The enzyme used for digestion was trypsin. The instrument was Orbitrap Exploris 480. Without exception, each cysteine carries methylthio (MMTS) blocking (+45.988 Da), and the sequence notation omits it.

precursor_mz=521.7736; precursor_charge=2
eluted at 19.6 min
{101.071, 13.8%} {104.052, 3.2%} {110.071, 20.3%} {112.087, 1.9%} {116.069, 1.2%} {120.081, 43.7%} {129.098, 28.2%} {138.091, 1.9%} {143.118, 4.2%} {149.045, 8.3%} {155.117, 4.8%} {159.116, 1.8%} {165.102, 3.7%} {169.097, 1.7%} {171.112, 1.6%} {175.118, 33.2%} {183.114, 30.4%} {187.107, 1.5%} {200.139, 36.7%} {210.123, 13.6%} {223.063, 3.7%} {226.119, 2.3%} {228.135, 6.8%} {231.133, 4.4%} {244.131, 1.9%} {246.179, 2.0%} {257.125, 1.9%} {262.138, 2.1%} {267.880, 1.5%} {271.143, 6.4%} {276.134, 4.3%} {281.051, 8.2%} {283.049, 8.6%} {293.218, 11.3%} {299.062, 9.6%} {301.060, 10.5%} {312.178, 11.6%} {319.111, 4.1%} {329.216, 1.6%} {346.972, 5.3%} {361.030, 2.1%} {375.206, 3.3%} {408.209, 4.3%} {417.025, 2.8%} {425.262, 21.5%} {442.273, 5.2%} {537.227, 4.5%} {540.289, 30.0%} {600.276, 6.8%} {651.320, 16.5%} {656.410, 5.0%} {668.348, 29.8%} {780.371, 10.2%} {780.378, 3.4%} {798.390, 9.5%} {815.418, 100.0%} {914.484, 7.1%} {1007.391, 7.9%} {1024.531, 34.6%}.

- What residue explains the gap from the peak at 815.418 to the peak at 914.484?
  Measured gap 99.066 versus residue mass 99.068: a match to valine (V).

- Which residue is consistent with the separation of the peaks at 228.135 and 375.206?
  The separation is 147.071, consistent with phenylalanine (F) at residue mass 147.068.

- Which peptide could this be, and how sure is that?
    QVFQDLHR [firm, 99%]

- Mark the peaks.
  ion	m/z
a1	101.07
immonium H	110.07
immonium R-NH3	112.09
immonium F	120.08
y1	175.12
a2	200.14
b2-H2O	210.12
b2	228.14
y4-NH3^2	262.14
internal FQ	276.13
y2	312.18
b3	375.21
y6^2	408.21
y3	425.26
y4	540.29
b5-H2O	600.28
y5-NH3	651.32
y5	668.35
y6-NH3	798.39
y6	815.42
y7	914.48

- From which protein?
  Pyruvate kinase (EOD39_14395, A0A444UG02, Acipenser ruthenus), residues 368 to 375; it is shared, with other genes numbering 1.